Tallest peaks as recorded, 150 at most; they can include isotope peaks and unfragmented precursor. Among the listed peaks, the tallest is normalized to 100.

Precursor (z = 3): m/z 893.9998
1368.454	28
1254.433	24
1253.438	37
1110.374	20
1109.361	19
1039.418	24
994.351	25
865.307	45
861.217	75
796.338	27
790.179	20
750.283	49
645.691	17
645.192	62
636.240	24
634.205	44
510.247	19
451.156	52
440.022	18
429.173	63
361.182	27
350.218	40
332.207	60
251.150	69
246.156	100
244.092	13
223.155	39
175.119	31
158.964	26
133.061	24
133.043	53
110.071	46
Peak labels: 175.119 [y1] | 246.156 [y2] | 361.182 [y3] | 636.240 [y5] | 750.283 [y6] | 865.307 [y7] | 994.351 [y8] | 1253.438 [y11] | 1368.454 [y12] | 251.150 [b2] | 350.218 [b3] | 510.247 [b4] | 796.338 [b7] | 1039.418 [b9] | 332.207 [b3-H2O] | 223.155 [a2] | 244.092 [internal-DQ] | 110.071 [imm(H)] | 133.043 [imm(C(cam))] | 1254.433 [y11 isotope]
Candidate peptides:
1) HLVC(+57.02)NGDQDC(+57.02)LDGSDEDNC(+57.02)DDAR [99%]
Formula: C100H154N34O47S3 | Matched intensity: 64% | Cleavages seen: 14 of 22 | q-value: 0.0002 | Protein: Complement C8 alpha chain (C8a, D3ZWD6) | Precursor neutral mass: 2678.978 Da

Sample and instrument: Sample from Rattus norvegicus. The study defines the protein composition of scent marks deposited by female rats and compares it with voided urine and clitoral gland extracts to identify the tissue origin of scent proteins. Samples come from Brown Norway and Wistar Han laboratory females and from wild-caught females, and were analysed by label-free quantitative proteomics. Conditions of this sample: method: nanoLC-MS/MS, data-dependent acquisition, label-free. The peptides come from proteins digested with trypsin.